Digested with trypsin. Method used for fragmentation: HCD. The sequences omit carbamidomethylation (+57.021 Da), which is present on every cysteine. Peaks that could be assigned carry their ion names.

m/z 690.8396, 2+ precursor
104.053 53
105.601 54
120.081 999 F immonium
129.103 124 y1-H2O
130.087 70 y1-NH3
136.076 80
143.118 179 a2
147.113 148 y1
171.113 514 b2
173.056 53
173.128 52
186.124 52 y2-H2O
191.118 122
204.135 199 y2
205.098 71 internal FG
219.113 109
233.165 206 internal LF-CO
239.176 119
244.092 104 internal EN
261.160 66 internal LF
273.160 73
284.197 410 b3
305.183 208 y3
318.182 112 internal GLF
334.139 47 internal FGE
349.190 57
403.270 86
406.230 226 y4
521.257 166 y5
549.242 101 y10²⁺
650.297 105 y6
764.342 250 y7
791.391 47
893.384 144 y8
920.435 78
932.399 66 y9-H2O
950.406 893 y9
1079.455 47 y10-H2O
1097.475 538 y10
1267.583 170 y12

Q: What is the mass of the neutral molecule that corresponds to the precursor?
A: 1379.665 Da [(m/z − 1.00728) × 2].

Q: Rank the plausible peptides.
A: IGLFGENEDTTGK (99%)

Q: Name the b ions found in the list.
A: b2 and b3.

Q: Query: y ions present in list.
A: y1, y2, y3, y4, y5, y6, y7, y8, y9, y10 and y12.

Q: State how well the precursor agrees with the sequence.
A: theoretical_mz=690.8357; error=+5.6 ppm.